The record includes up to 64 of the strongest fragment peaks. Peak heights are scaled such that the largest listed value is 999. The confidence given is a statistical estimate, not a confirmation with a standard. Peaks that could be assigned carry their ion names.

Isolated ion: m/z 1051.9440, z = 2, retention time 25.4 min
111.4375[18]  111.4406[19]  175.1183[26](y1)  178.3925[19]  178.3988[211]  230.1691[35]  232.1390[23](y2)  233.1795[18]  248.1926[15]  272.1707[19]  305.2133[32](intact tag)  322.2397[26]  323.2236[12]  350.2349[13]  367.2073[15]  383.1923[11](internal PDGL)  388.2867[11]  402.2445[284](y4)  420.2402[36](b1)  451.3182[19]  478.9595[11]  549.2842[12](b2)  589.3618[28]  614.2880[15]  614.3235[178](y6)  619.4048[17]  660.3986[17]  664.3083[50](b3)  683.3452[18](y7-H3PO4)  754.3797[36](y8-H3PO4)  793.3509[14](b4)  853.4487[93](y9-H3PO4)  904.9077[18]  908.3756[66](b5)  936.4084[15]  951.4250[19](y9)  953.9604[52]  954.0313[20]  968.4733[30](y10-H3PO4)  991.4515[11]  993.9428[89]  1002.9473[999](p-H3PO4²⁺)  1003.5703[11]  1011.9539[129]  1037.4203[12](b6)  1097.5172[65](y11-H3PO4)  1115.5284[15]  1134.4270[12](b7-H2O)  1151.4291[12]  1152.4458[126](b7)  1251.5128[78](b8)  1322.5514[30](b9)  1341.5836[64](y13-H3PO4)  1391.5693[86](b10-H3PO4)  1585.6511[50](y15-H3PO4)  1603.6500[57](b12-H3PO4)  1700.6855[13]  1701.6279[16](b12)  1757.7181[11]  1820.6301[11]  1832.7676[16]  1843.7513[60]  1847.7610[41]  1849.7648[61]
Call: (+304.21)-DEDEDEDVAS(+79.97)PDGLGR (99%)
Modifications: a TMTpro tag on the N-terminus and phosphorylation on S10
Formula: C75[13C]7H129N20[15N]2O40P
Calculated mass: 2101.8650 Da
Matched intensity: 69%
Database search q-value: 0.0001
Species: Homo sapiens
Precursor neutral mass: 2101.873 Da
Order not fixed by the main ion series: P11-D12, G13-L14

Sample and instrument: The sample was prepared from Homo sapiens. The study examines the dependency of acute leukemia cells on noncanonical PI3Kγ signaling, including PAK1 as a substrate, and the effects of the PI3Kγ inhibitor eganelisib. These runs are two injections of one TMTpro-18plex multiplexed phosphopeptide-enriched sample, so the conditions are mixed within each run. Recorded for this sample: extract: phosphopeptide enrichment (Fe-NTA). Digestion protease: trypsin. The mass spectrometer used was Orbitrap Fusion Lumos, with HCD as the fragmentation method.